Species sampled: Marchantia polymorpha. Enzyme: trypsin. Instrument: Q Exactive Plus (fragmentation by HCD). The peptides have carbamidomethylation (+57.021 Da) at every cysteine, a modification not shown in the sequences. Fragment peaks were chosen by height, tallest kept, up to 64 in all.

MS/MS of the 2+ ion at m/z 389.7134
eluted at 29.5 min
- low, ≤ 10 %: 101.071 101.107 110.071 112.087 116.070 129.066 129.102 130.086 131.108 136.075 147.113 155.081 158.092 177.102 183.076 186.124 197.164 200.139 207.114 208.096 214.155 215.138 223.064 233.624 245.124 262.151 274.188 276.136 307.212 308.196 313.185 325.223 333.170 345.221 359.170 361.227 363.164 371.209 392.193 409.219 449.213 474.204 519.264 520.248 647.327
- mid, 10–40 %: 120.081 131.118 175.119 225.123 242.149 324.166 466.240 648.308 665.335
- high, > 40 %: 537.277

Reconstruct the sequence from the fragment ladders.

Precursor record: m/z 389.7134 | charge 2+ | neutral mass 777.412 Da.

y ions read from the C-terminal end; the starting point is water plus a proton (19.018):
y1 175.119: +156.101 = R
y2 262.151: +87.032 = S
y3 409.219: +147.068 = F
y4 466.240: +57.021 = G
y5 537.277: +71.037 = A
y6 665.335: +128.058 = Q
The whole peptide (MH+) lies 113.08 above the last y ion, matching L/I

Starting from a proton (1.007), the b series reads from the N-terminus:
b2 242.149: +241.142 = a mass that would fit L/I + Q
b3 313.185: +71.036 = A

So the match is LQAGFSR, and its mass works out to 777.413 Da. Note that the steps do not separate L from I.

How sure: confident
Matched peaks: 101.071 imm(Q); 112.087 imm(R-NH3); 120.081 imm(F); 129.066 AG internal; 158.092 y1-NH3; 175.119 y1; 214.155 a2; 225.123 b2-NH3; 233.624 y4++; 242.149 b2; 245.124 y2-NH3; 262.151 y2; 276.136 AGF internal; 313.185 b3; 324.166 y6-H2O++; 333.170 y6++; 363.164 AGFS internal; 392.193 y3-NH3; 409.219 y3; 449.213 y4-NH3; 466.240 y4; 519.264 y5-H2O; 520.248 y5-NH3; 537.277 y5; 647.327 y6-H2O; 648.308 y6-NH3; 665.335 y6